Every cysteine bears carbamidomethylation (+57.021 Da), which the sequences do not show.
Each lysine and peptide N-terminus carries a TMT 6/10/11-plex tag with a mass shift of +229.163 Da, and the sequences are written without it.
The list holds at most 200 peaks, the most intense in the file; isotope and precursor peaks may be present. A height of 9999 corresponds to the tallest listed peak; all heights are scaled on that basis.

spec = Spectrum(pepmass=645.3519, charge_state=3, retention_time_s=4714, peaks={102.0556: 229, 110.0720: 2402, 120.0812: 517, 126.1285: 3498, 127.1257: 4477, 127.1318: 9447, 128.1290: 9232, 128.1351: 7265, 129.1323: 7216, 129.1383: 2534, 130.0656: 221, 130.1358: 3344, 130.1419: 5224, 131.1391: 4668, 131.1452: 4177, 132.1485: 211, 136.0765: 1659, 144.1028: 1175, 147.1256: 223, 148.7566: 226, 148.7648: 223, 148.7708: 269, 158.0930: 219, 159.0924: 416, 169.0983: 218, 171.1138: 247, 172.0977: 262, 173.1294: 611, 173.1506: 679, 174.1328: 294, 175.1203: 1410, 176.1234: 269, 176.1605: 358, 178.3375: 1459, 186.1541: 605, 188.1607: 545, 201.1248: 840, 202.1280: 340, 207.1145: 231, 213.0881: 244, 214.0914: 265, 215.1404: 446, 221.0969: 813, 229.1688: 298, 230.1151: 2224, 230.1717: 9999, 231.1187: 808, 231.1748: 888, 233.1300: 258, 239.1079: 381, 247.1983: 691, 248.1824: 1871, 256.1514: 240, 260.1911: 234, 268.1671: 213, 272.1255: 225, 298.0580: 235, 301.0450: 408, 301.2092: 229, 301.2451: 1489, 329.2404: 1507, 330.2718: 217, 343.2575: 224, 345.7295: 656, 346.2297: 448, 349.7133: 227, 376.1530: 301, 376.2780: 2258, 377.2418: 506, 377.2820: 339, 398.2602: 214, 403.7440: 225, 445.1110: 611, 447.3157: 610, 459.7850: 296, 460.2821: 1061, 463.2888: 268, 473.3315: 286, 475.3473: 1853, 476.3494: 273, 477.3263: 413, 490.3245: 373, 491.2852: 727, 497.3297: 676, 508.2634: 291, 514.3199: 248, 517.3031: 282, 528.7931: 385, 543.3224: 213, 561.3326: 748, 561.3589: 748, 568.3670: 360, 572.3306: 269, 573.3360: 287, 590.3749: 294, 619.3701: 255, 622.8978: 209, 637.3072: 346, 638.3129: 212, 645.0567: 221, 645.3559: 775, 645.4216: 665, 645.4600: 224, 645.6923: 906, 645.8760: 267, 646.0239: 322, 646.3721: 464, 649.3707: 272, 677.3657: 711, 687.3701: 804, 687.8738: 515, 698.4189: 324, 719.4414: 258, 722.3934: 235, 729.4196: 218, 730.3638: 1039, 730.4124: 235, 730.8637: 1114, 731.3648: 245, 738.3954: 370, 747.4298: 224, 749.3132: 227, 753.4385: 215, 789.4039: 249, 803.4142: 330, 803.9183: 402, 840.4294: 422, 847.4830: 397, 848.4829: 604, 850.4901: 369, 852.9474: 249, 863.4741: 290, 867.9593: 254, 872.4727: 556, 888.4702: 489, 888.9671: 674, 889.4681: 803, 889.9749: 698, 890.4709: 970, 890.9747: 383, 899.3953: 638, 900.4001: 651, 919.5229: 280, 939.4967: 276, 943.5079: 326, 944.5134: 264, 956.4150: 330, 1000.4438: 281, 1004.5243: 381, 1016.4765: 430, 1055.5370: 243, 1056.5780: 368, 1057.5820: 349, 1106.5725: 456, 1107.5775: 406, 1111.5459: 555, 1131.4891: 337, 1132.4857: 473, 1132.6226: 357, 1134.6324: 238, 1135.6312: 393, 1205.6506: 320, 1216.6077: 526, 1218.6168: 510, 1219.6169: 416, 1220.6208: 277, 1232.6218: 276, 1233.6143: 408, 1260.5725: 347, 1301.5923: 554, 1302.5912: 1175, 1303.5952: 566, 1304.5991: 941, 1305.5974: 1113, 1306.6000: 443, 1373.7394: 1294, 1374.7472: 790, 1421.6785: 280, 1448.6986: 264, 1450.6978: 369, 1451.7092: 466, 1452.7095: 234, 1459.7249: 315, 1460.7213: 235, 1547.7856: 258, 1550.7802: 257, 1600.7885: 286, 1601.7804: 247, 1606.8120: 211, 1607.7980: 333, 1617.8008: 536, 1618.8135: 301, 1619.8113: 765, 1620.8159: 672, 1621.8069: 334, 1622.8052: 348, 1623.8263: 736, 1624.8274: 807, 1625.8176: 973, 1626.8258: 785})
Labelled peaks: 376.2780 -> y1+ +K, 475.3473 -> y2+ +V, 872.4727 -> y5+ +PYD(na), 943.5079 -> y6+ +A, 1106.5725 -> y7+ +Y, 1205.6506 -> y8+ +V, 1373.7394 -> y10+ +PA, 687.3701 -> y10++, 803.4142 -> y12++ +MT, 329.2404 -> b1+ +V, 460.2821 -> b2+ +M, 561.3326 -> b3+ +T, 729.4196 -> b5+ +PA, 1459.7249 -> b11+, 543.3224 -> b3-H2O+, 301.2451 -> a1+, 645.3559 -> p+++, 136.0765 -> imm(Y), 230.1717 -> intact tag, 126.1285 -> reporter, 127.1257 -> reporter, 127.1318 -> reporter, 128.1290 -> reporter, 128.1351 -> reporter, 129.1323 -> reporter, 129.1383 -> reporter, 130.1358 -> reporter, 130.1419 -> reporter, 131.1391 -> reporter, 131.1452 -> reporter, 132.1485 -> reporter isotope, 231.1748 -> intact tag isotope, 377.2820 -> y1+ isotope, 476.3494 -> y2+ isotope, 645.6923 -> p+++ isotope, 646.0239 -> p+++ 2nd isotope, 687.8738 -> y10++ isotope, 803.9183 -> y12++ isotope, 944.5134 -> y6+ isotope, 1107.5775 -> y7+ isotope, 1374.7472 -> y10+ isotope, 1460.7213 -> b11+ isotope
Sequences that fit:
1. VMTPAVYAPYDVK plus a sodium ion in place of a proton (+21.982 Da), site not determined	0.90
Taxon: Homo sapiens

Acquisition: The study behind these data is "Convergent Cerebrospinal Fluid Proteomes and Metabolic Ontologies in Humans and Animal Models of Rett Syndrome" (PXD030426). Species in the dataset: Homo sapiens and Rattus norvegicus. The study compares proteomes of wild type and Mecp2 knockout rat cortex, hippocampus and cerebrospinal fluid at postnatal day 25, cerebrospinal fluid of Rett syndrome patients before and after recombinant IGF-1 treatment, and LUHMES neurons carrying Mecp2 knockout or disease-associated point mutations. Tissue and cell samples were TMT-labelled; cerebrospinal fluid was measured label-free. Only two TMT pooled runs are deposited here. Digestion was done with trypsin. MS/MS on Orbitrap Fusion Lumos, fragmentation by HCD.